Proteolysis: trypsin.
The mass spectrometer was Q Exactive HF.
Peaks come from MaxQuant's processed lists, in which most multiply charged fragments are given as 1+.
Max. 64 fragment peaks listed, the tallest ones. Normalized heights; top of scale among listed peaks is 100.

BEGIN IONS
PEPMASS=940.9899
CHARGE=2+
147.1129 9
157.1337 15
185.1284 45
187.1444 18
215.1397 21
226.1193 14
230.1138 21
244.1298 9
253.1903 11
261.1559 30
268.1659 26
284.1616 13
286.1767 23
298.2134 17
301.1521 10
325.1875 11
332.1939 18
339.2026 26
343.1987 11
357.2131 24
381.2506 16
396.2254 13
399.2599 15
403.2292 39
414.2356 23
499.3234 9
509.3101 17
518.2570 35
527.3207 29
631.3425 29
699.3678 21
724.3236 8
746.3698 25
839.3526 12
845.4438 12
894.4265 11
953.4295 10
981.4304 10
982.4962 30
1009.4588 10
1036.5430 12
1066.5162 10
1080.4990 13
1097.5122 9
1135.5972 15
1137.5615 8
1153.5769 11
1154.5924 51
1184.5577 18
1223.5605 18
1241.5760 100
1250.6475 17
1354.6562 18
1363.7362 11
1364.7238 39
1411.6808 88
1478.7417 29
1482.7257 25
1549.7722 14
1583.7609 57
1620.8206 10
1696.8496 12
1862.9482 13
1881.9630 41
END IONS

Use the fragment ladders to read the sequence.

The precursor ion at m/z 940.9899 carries charge 2+, so its neutral mass is 1879.965 Da.

y series, read from the C-terminus, starting from water plus a proton (19.018):
y1 147.1129: +128.0951 = K
y2 261.1559: +114.0430 = N
y3 332.1939: +71.0380 = A
y4 403.2292: +71.0353 = A
y5 518.2570: +115.0278 = possibly D
y6 631.3425: +113.0855 = L/I
y7 746.3698: +115.0273 = D
y8 845.4438: +99.0740 = V
y9 982.4962: +137.0524 = H
y10 1097.5122: +115.0160 = D
y11 1184.5577: +87.0455 = S
y12 1241.5760: +57.0183 = G
y13 1354.6562: +113.0802 = L/I
y14 1411.6808: +57.0246 = G
y15 1482.7257: +71.0449 = A
y16 1583.7609: +101.0352 = T
y17 1696.8496: +113.0887 = L/I
Final y -> MH+: 184.12 = a gap, perhaps A + L/I

b ladder as read from the N-terminus, with a proton (1.007) as the base:
b2 185.1284: +184.1211 = a gap, perhaps A + L/I
b3 298.2134: +113.0850 = L/I
b4 399.2599: +101.0465 = T
b? 527.3207: +128.0608 = a gap, perhaps Q, or A + G
b? 1036.5430: +509.2223 = a gap, left open
b? 1135.5972: +99.0542 = V
b? 1478.7417: +343.1445 = a gap, left open
b? 1549.7722: +71.0305 = A
b? 1620.8206: +71.0484 = A
Last b ion to whole peptide (MH+, less water): 242.14 = a gap, perhaps E + L/I, or K + N

That gives <184.1211>LTAGLGSDHVDL<115.0278>AANK; these steps do not settle the rest. Leu and Ile weigh the same, so both are written L.

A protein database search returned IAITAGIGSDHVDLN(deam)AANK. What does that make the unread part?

IA weighs 184.121, for the gap of 184.1211.
N(deam) weighs 115.027, for the gap of 115.0278.
Its calculated mass is 1879.964 Da, and the precursor gives 1879.965.

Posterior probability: 99%
Ion assignments: y1 at 147.1129, a2 at 157.1337, b2 at 185.1284, int IT-CO at 187.1444, int IT at 215.1397, int TAG at 230.1138, y2-NH3 at 244.1298, y2 at 261.1559, int AIT-H2O at 268.1659, int AIT at 286.1767, b3 at 298.2134, y3 at 332.1939, int ITAG at 343.1987, int AITA at 357.2131, b4-H2O at 381.2506, b4 at 399.2599, y4 at 403.2292, a6 at 499.3234, b6-H2O at 509.3101, y5 at 518.2570, b6 at 527.3207, y6 at 631.3425, y7 at 746.3698, y8 at 845.4438, y9 at 982.4962, b11 at 1036.5430, y10-NH3 at 1080.4990, y10 at 1097.5122, b12 at 1135.5972, y11 at 1184.5577, y12-H2O at 1223.5605, y12 at 1241.5760, b13 at 1250.6475, y13 at 1354.6562, b14 at 1363.7362, y14 at 1411.6808, b15 at 1478.7417, y15 at 1482.7257, b16 at 1549.7722, y16 at 1583.7609, b17 at 1620.8206, y17 at 1696.8496